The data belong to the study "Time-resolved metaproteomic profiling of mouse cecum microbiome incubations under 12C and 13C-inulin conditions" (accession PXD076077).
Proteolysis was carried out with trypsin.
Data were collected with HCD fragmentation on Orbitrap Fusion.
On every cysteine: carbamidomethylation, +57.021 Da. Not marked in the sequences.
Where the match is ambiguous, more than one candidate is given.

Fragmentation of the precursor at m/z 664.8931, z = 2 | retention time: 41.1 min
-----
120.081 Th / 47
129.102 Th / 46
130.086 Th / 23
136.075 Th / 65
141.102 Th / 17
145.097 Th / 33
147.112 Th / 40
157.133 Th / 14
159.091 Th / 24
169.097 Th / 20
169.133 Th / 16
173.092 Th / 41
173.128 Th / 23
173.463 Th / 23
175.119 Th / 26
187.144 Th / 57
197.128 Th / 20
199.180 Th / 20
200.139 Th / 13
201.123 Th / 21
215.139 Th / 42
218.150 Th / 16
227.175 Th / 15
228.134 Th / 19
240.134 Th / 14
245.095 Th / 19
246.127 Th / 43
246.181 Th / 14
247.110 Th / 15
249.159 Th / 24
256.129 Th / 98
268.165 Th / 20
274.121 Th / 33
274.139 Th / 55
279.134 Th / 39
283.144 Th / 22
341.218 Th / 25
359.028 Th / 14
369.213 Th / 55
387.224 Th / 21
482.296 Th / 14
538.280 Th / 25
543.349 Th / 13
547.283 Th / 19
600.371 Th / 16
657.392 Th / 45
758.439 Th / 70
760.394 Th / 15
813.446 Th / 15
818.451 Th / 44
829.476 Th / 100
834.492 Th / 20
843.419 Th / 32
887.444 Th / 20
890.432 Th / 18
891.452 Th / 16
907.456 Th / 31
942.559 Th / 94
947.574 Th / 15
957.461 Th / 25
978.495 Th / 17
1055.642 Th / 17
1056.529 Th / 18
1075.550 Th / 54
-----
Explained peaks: 829.476 -> y9, 256.129 -> b3-H2O, 942.559 -> y10, 758.439 -> y8, 274.139 -> b3, 369.213 -> b4-H2O, 129.102 -> y1-H2O, 657.392 -> y7, 173.092 -> b2, 147.112 -> y1, 145.097 -> a2, 130.086 -> y1-NH3, 387.224 -> b4, 1055.642 -> y11, 600.371 -> y6, 246.181 -> y2, 482.296 -> b5-H2O, 543.349 -> y5
Peptide: TATILATGGPSLVK, confident, 99%
Modified residues: none; Monoisotopic mass: 1327.7711 Da; Precursor error: +0.4 ppm; Share of listed intensity explained: 41%; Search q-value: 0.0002; Precursor neutral mass: 1327.772 Da